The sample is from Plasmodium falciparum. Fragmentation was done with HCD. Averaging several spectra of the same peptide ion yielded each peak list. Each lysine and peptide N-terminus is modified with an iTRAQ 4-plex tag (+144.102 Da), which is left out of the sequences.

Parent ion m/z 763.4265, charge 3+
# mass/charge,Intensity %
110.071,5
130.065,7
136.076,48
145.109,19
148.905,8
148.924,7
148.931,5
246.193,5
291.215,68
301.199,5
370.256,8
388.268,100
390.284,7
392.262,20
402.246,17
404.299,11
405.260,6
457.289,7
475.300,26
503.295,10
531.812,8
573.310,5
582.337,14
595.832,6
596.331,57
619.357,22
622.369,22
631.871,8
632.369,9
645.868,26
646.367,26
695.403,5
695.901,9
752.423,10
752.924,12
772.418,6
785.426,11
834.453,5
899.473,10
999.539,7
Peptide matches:
#1 FLVDKNGEVVNYFSPK (99%)
Modifications: only the fixed ones
Elemental formula: C99[13C]9H166N23[15N]3O28
Monoisotopic mass: 2287.2578 Da
Backbone bonds with an ion: 11 of 15
Residues whose order the peaks leave open: F1-L2, V3-D4, K5-G7
Peak labels:
136.076 imm(Y)
145.109 tag ion
291.215 y1
370.256 y2-H2O
388.268 y2
405.260 b2
457.289 y3-H2O
475.300 y3
531.812 b7++
573.310 internal KNGE
596.331 b8++
619.357 b4
622.369 y4
645.868 b9++
646.367 b9++ isotope
695.403 b10++
752.423 b11++
752.924 b11++ isotope
785.426 y5
899.473 y6
999.539 b15++